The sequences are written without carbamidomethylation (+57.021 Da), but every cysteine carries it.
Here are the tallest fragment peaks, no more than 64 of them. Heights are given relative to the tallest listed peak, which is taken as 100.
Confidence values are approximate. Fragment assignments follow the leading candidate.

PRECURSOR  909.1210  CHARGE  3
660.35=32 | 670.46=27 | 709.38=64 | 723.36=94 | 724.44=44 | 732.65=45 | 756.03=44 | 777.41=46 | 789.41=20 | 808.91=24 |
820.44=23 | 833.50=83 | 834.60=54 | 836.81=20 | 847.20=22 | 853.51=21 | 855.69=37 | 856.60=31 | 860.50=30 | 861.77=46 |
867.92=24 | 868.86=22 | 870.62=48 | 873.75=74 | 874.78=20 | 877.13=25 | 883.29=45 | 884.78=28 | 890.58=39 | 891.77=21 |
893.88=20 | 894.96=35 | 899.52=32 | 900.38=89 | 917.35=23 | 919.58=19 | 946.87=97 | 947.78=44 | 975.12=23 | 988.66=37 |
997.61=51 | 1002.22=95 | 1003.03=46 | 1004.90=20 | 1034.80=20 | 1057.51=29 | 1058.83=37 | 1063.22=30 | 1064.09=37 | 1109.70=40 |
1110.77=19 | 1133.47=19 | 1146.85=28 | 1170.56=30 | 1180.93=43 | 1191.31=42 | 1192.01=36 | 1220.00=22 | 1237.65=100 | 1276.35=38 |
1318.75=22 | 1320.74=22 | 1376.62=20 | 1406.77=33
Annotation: 660.35 = y11++; 723.36 = b6+; 724.44 = b6+ iso1; 732.65 = y6+; 808.91 = b14++; 820.44 = b7+; 833.50 = y7+; 834.60 = y7+ iso1; 890.58 = b15++; 919.58 = b8+; 946.87 = y8+ or b16++; 997.61 = b17++; 1002.22 = y17++; 1058.83 = y18++; 1109.70 = y9+; 1110.77 = y9+ iso1; 1180.93 = y20++; 1191.31 = b20++; 1220.00 = b21++; 1276.35 = b22++; 1406.77 = b12+
Candidate: DHIDEIPVDKDEPLYITCQVGLR - 99%
Elemental formula: C119H189N31O40S; Matched intensity: 40%; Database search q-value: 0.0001; Taxon: Eubacterium limosum; Order not shown by the fragments: D1-I3, D4-E5, D9-E12, P13-L14, C18-V20

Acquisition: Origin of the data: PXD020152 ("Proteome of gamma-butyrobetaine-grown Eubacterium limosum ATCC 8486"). Organism of origin: Eubacterium limosum. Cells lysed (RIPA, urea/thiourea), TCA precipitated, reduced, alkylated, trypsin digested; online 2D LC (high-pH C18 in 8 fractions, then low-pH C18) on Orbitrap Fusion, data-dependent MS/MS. Sample conditions: strain: ATCC 8486; genome: CP019962.1; material: cells; treatment: gamma-butyrobetaine as growth substrate; dose: 50 mM; medium: defined anaerobic low salt medium. For digestion, trypsin was used. Instrument used: Orbitrap Fusion. Expect fragment mass errors of up to 0.5 m/z.